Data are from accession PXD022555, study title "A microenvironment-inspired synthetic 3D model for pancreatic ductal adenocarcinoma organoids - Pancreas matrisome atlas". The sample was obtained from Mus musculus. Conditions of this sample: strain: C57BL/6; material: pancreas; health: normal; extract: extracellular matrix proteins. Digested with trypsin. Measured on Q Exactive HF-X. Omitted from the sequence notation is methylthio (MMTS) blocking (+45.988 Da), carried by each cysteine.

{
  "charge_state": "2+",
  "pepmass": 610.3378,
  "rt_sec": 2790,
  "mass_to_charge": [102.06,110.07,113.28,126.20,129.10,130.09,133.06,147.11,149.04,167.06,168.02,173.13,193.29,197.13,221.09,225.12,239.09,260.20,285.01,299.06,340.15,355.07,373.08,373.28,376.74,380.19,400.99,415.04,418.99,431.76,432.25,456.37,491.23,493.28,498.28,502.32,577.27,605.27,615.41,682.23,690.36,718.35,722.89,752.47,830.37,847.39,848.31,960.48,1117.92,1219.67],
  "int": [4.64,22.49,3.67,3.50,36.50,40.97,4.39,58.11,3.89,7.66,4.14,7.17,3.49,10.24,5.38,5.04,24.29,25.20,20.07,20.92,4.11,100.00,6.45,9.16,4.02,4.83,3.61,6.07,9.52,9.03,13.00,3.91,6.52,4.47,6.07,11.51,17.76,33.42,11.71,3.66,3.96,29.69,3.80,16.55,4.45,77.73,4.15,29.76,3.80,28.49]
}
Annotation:
y1 147.11
y2 260.20
y3 373.28
y4 502.32
y5 615.41
y6 752.47
y6 2+ 376.74
y8 2+ 498.28
b2 225.12
b3 340.15
b5 605.27
b6 718.35
b7 847.39
b8 960.48
y1-H2O 129.10
y1-NH3 130.09
y7-H2O 2+ 431.76
y7-NH3 2+ 432.25
b7-NH3 830.37
a2 197.13
a5 577.27
prec 1219.67
int(HLE) 380.19
int(HLEI) 493.28
immonium E 102.06
immonium H 110.07
First choice: [Gln->pyro-Glu]-QLDQHLEILK - almost certain, 99%
PTMs: cyclisation to pyroglutamate on the N-terminus; Chemical formula: C55H90N14O17; Calculated monoisotopic mass: 1218.6608 Da; Protein match: Laminin subunit beta-2 (Lamb2, Q61292); Residues: 1314-1323; Taxon: Mus musculus; Residues the ladder does not order: Q1-L2